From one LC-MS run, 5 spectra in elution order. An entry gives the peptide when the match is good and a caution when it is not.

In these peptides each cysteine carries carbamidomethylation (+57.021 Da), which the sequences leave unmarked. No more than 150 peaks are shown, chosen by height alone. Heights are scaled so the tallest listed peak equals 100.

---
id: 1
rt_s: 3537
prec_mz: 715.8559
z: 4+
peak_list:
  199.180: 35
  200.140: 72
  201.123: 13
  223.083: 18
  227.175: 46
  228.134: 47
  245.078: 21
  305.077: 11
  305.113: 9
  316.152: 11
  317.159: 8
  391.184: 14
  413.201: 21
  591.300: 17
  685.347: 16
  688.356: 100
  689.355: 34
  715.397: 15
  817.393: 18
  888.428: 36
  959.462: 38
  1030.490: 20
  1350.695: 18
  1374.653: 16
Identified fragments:
- 391.184: y3 +DEK
- 591.300: y5 +SI
- 688.356: y6 +P
- 817.393: y7 +E
- 888.428: y8 +A
- 959.462: y9 +A
- 1030.490: y10 +A
- 228.134: b2 +NI
- 685.347: b12-18^2+
- 200.140: a2
- 201.123: TV internal
- 245.078: DE internal
- 316.152: TVD internal
- 413.201: PSID internal
- 689.355: y6 M+1
Best match: NIETARPFDELTVDEVAAAEPSIDEK at M+1 (strong)

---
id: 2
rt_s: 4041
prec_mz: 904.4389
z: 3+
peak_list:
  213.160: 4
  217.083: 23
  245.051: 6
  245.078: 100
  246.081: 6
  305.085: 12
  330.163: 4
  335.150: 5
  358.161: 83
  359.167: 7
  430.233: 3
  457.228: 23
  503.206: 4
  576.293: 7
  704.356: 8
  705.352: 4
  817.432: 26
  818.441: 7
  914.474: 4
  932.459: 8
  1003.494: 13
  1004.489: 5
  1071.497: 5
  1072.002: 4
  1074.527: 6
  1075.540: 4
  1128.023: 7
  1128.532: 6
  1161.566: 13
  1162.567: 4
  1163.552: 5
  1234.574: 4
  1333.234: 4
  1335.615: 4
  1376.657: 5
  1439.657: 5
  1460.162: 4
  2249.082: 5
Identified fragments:
- 335.150: y2 +CR
- 576.293: y4 +QI
- 704.356: y5 +Q
- 817.432: y6 +I
- 932.459: y7 +D
- 1003.494: y8 +A
- 1074.527: y9 +A
- 1161.566: y10 +S
- 1376.657: y12 +SQ
- 1071.497: y20^2+
- 1128.023: y21^2+ +L
- 245.078: b2 +DE
- 358.161: b3 +L
- 457.228: b4 +V
- 1335.615: b13
- 217.083: a2
- 330.163: a3
- 213.160: LV internal
- 246.081: b2 M+1
- 359.167: b3 M+1
- 818.441: y6 M+1
- 1004.489: y8 M+1
- 1072.002: y20^2+ M+1
- 1128.532: y21^2+ M+1
- 1162.567: y10 M+1
Best match: DELVLSGNSLEGVSQSAADIQQICR with a sodium ion in place of a proton (+21.982 Da) (unlocalised) (strong)

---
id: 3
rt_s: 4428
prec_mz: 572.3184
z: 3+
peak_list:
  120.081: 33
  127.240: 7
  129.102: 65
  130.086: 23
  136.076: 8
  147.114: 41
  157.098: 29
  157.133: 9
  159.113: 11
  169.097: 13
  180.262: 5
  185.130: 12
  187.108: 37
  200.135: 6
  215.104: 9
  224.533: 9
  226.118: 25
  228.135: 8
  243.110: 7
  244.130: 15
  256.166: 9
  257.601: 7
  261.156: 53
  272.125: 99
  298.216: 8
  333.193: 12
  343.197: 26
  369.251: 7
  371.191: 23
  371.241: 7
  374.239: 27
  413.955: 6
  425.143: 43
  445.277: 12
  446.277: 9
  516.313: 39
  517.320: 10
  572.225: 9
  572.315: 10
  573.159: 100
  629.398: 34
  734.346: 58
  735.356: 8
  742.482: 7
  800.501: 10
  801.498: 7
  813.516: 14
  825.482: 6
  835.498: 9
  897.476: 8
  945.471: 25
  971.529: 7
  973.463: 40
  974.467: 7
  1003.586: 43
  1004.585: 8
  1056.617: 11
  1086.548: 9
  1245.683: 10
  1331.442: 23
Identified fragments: no assignments
Best match: unassigned

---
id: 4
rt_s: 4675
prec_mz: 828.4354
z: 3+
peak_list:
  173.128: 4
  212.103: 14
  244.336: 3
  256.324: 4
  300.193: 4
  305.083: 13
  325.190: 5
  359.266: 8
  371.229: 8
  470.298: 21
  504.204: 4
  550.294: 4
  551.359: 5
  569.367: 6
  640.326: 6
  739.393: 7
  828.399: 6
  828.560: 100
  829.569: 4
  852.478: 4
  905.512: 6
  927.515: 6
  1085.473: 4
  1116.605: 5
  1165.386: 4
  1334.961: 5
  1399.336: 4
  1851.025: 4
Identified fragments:
- 927.515: y9
- 550.294: b6
- 905.512: b9 +LEI
- 1116.605: b11 +PN
- 569.367: y6-17
Best match: GPAPLNLEIPNYEFPEDGKLVIG at M+1 (weak)

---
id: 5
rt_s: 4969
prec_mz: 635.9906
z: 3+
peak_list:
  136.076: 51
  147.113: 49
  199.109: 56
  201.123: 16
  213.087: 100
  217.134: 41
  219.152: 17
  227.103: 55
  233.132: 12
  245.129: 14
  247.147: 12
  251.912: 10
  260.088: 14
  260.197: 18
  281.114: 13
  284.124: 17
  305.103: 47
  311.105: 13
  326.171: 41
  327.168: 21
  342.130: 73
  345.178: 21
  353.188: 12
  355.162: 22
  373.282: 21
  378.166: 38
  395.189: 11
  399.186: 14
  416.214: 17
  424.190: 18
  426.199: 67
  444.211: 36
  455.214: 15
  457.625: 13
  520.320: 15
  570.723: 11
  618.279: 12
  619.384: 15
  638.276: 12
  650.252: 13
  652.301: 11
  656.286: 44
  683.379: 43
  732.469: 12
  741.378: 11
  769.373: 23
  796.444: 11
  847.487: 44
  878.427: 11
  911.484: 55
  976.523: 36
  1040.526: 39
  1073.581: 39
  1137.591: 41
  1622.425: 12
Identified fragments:
- 147.113: y1 +K
- 260.197: y2 +I
- 373.282: y3 +L
- 520.320: y4 +M[Oxidation]
- 683.379: y5 +Y
- 911.484: y7 +DL
- 1040.526: y8 +E
- 1137.591: y9 +P
- 260.088: b3 +SN[Deamidated]G
- 444.211: b5 +LA
- 656.286: b7 +PD
- 769.373: b8 +L
- 619.384: y5-64
- 732.469: y6-64
- 1073.581: y9-64
- 355.162: b4-18
- 426.199: b5-18
- 638.276: b7-18
- 416.214: a5
- 741.378: a8
- 284.124: APD internal
- 326.171: PDL internal
- 342.130: PED internal
- 424.190: LYM[Oxidation] internal
- 455.214: DLPE internal
- 618.279: PEDLY internal
- 136.076: Imm-Y
Best match: SN[Deamidated]GLAPDLPEDLYM[Oxidation]LIK (very strong)
Error: +3.1 ppm

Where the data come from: Taxon: Sordaria macrospora. The study compares the proteomes of wild-type Sordaria macrospora sexual spores (ascospores) and vegetative mycelium to understand spore stress resistance. Three biological replicates per stage were analysed by label-free quantitative LC-MS after gel fractionation of each sample. Conditions of this sample: genotype: wild type; medium: SWG medium. The proteins underwent trypsin digestion. Which instrument and fragmentation? Q Exactive HF and HCD.